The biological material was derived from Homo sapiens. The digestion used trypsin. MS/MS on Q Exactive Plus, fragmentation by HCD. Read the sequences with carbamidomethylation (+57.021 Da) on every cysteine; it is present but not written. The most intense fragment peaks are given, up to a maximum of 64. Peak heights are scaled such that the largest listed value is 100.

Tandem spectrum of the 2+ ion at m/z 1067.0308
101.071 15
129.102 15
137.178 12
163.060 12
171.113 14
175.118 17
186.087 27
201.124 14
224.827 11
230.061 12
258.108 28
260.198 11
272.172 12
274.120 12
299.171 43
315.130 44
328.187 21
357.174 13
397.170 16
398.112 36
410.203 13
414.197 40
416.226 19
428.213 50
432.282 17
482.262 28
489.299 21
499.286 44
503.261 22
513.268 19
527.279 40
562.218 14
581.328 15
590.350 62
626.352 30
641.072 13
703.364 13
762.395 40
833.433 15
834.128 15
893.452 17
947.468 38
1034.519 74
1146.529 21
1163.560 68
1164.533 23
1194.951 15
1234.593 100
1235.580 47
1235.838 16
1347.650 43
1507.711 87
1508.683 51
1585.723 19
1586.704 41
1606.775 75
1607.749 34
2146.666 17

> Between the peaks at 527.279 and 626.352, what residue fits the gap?
A gap of 99.073 fits valine (V), residue mass 99.068.

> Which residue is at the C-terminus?
That is lysine (K).

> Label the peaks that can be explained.
y2 +IK 260.198 | y4 +TA 432.282 | y5 +G 489.299 | y6 +T 590.350 | y8 +GD 762.395 | y9 +A 833.433 | y10 +N 947.468 | y11 +S 1034.519 | y12 +E 1163.560 | y13 +A 1234.593 | y14 +L 1347.650 | y15 +C 1507.711 | y16 +V 1606.775 | b2 +IG 171.113 | b3 +Q 299.171 | b4 +E 428.213 | b5 +V 527.279 | b6 +V 626.352 | y1-H2O 129.102 | y12-NH3 1146.529 | b4-H2O 410.203 | a5 499.286 | internal GQ 186.087 | internal QE 258.108 | internal CL 274.120 | internal GQE 315.130 | internal EVV 328.187 | internal QEV 357.174 | internal GQEV 414.197 | immonium Q 101.071

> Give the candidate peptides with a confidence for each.
  IGQEVVCLAESNAGDTGTAIK	near certain

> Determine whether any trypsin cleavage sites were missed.
No missed sites.

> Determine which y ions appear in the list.
y2, y4, y5, y6, y8, y9, y10, y11, y12, y13, y14, y15 and y16.